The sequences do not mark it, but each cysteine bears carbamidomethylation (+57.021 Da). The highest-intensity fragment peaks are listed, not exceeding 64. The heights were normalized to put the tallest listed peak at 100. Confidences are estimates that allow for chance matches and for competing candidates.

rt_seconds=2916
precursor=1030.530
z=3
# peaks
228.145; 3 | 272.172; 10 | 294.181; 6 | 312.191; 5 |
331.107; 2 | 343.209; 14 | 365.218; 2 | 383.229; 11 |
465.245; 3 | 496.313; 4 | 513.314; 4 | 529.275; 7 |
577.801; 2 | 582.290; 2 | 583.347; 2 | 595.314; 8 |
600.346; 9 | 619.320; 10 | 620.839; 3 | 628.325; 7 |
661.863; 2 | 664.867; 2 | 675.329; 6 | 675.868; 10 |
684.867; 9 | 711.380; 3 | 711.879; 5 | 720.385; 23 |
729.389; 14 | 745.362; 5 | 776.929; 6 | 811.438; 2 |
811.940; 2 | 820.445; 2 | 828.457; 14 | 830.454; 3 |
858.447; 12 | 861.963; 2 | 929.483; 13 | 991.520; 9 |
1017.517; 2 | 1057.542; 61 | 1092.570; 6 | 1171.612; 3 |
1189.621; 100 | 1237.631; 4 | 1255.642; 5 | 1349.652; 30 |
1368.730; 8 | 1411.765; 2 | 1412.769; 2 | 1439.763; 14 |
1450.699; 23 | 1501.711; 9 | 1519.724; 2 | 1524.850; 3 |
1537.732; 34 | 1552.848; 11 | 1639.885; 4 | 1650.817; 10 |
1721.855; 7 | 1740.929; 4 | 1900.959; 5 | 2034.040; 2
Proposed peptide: ARPEQYIAQPTLALSTCPTYVESGIAPR
Assignment confidence: 0.99
Formula: C136H217N37O43S
Calculated mass: 3088.5652 Da
Intensity explained: 95%
Organism: Cupriavidus necator
Precursor neutral mass: 3088.568 Da
Order taken from the database: A1-R2, P3-Y6, G24-I25, P27-R28
Ions assigned: y2 (272.172), y3 (343.209), y5 (513.314), y6 (600.346), y7 (729.389), y8 (828.457), y9 (991.520), y10 (1092.570), y11 (1189.621), y11^2 (595.314), y12 (1349.652), y12^2 (675.329), y13 (1450.699), y14 (1537.732), y15 (1650.817), y16 (1721.855), b2 (228.145), b6 (745.362), b7 (858.447), b8 (929.483), b8^2 (465.245), b9 (1057.542), b9^2 (529.275), b10^2 (577.801), b11 (1255.642), b11^2 (628.325), b12 (1368.730), b12^2 (684.867), b13 (1439.763), b13^2 (720.385), b14 (1552.848), b14^2 (776.929), b15 (1639.885), b15^2 (820.445), b16 (1740.929), b17 (1900.959), y7-H2O (711.380), y8-NH3 (811.438), y11-H2O (1171.612), y14-H2O (1519.724), b11-H2O (1237.631), b11-H2O^2 (619.320), b12-H2O^2 (675.868), b13-NH3^2 (711.879), b16-H2O^2 (861.963), a7 (830.454), a13 (1411.765), a14 (1524.850), internal-PTL-H2O (294.181), internal-PTL (312.191), internal-PTLA (383.229), internal-PTLAL (496.313), internal-PTLALS (583.347), a13 iso1 (1412.769)

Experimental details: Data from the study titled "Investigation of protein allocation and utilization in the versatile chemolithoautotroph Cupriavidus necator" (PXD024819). Source species: Cupriavidus necator H16. Sample details: strain: H16 (DSM 428); genome: GCA_000009285.2; material: whole cells; setting: chemostat steady state; medium: minimal medium, ammonium limitation (fructose carbon source); dilution rate: 0.25 per hour. Proteins were subjected to digestion with trypsin. Instrument: Q Exactive HF; fragmentation: HCD.